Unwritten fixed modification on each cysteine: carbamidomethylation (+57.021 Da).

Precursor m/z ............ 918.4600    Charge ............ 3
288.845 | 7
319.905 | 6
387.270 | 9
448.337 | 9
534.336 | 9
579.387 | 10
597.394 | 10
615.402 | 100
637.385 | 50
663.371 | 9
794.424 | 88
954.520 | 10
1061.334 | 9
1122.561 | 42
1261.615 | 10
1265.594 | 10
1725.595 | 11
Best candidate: LFPIVEEGLTDSGCLDNVMEFLVR [0.60]
Identified fragments:
288.845 | 7 n/a
319.905 | 6 n/a
387.270 | 9 y(3)
448.337 | 9 n/a
534.336 | 9 y(4)
579.387 | 10 n/a
597.394 | 10 n/a
615.402 | 100 n/a
637.385 | 50 n/a
663.371 | 9 y(5)
794.424 | 88 y(6)
954.520 | 10 n/a
1061.334 | 9 n/a
1122.561 | 42 y(9)
1261.615 | 10 n/a
1265.594 | 10 n/a
1725.595 | 11 n/a

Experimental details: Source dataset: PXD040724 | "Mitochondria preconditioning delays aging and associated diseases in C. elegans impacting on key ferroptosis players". Biological source: Caenorhabditis elegans. Experimental condition: material: whole worms; extract: tryptic digest of worm lysate. Protease: trypsin. Instrument for these spectra: Q Exactive.